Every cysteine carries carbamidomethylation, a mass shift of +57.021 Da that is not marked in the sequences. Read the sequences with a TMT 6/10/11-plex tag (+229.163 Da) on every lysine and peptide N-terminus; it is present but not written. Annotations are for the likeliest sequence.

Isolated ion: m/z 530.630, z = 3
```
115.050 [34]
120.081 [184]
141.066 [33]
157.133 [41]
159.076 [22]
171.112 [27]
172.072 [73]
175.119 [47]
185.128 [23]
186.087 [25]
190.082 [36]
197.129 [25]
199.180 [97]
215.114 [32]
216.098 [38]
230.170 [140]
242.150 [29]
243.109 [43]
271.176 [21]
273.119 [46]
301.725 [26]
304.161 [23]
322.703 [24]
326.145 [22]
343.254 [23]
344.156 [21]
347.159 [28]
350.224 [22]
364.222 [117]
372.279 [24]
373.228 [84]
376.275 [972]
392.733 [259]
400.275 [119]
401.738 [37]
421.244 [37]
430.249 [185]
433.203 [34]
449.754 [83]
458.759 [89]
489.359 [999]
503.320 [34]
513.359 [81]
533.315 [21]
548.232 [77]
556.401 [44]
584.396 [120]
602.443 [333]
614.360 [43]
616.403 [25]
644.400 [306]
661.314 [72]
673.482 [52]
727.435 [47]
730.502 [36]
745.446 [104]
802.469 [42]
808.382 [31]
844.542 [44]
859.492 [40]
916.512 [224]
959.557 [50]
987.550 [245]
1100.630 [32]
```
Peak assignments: y1 175.119 | y2 304.161 | y3 433.203 | y4 548.232 | y5 661.314 | y6 808.382 | b1 343.254 | b3 513.359 | b4 584.396 | a4 556.401 | imm. F 120.081 | tag ion 230.170
Peptide matches: {"LLGAPTFLDEER": "90%"}
Modified residues: only the fixed ones | Intensity explained: 14% | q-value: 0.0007 | Source protein: Lon protease (lon, A0A6P1ZFG2) | Position in protein: 609-620 | Species: Oceanidesulfovibrio marinus | Measured neutral mass: 1588.868 Da | Residues whose order the peaks leave open: L2-G3, P5-T6
Probable co-eluting peptide: GIMLTGGGALLK/3 at m/z 530.33, with y1 376.275 | b2 400.275 | y2 489.359 | y3 602.443 | b4 644.400 | y4 673.482 | y5 730.502 | b5 745.446 | b6 802.469 | y7 844.542 | b7 859.492 | b8 916.512 | b9 987.550 | b10 1100.630

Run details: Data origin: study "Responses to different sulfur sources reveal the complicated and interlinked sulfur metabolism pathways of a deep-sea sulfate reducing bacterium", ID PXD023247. The sample comes from Oceanidesulfovibrio marinus. The sample: run type: fraction series; strain: CS1; material: cells. Proteolytic enzyme: trypsin. Precursors were fragmented using HCD; instrument: Q Exactive Plus.